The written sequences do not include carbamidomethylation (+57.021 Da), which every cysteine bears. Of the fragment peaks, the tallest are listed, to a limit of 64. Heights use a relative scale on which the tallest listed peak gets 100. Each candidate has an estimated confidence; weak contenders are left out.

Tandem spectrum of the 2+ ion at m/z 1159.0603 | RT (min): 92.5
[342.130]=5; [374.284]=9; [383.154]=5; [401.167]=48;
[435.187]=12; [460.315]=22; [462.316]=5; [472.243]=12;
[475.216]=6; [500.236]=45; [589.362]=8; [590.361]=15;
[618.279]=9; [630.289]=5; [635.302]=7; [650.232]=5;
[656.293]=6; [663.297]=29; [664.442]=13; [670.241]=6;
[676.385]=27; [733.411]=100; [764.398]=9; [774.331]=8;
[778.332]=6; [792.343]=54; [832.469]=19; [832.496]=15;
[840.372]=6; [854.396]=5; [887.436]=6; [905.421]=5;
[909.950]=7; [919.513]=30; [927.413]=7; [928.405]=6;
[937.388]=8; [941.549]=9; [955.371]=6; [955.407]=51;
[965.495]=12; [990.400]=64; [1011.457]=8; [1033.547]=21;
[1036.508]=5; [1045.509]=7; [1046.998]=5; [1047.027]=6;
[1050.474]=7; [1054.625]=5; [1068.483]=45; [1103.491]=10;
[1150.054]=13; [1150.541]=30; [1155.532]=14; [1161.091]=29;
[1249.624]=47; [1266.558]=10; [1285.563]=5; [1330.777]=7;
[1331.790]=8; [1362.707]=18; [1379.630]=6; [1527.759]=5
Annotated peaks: 460.315 is y4, 589.362 is y5, 676.385 is y6, 733.411 is y7, 832.469 is y8, 919.513 is y9, 1033.547 is y10, 1249.624 is y12, 1362.707 is y13, 401.167 is b4, 500.236 is b5, 663.297 is b6, 792.343 is b7, 955.407 is b8, 1068.483 is b9, 1155.532 is b10, 1036.508 is y19-17^2+, 383.154 is b4-18, 774.331 is b7-18, 937.388 is b8-18, 1050.474 is b9-18, 1266.558 is b11-18, 472.243 is a5, 635.302 is a6, 927.413 is a8, 1150.054 is precursor-18^2+, 1150.541 is precursor-17^2+, 435.187 is internal-GDVY
Ranking:
- DLGDVYEYLSENSVGSESLIK | very strong
Precursor mass error: +2.2 ppm; Share of listed intensity explained: 67%; Bond coverage: 14 of 20; Source protein: THIF-type NAD/FAD binding fold domain-containing protein (QVE165_LOCUS17166, A0A814JTB1); Residues: 179-199; Neutral mass: 2316.106 Da

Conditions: The sample was sourced from Adineta vaga. The sample: material: whole animal soluble protein extract. The proteins were cleaved with trypsin. The instrument in this experiment was timsTOF Pro.